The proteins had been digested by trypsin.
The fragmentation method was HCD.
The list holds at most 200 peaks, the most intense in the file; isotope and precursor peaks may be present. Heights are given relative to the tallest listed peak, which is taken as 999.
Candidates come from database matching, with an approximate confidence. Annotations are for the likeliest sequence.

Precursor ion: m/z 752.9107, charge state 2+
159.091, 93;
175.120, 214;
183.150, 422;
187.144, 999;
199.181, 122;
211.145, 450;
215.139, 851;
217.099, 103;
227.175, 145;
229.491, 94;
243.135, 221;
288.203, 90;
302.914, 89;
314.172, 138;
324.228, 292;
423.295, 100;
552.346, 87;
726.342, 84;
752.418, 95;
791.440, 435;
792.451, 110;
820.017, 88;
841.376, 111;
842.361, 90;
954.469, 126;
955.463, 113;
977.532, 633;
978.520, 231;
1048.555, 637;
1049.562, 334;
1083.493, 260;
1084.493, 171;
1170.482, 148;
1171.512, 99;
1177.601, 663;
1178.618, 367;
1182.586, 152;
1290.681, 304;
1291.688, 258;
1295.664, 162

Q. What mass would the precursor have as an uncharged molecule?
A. Result 1503.807 Da; calc: (m/z − 1.00728) × 2.

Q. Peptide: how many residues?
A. Peptide length = 12 residues.

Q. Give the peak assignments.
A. [(159.091, "Imm-W"), (175.120, "y1"), (187.144, "a2"), (199.181, "internal-LL-CO"), (215.139, "b2"), (227.175, "internal-LL"), (243.135, "internal-LE"), (288.203, "y2"), (314.172, "internal-LEA"), (791.440, "y6"), (977.532, "y7"), (1048.555, "y8"), (1049.562, "y8 isotope"), (1177.601, "y9"), (1290.681, "y10"), (1291.688, "y10 isotope")]

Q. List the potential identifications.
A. TLLEAWNEFIIR (confidence 99%)

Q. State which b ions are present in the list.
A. b2.

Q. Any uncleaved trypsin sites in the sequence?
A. No missed sites.

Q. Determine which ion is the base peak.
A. Assignment for m/z 187.144: a2, i.e. the first 2 residues (TL), charge 1+, minus CO.

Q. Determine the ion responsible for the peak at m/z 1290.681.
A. Peak m/z 1290.681 -> y10: the last 10 residues (LEAWNEFIIR), charge 1+.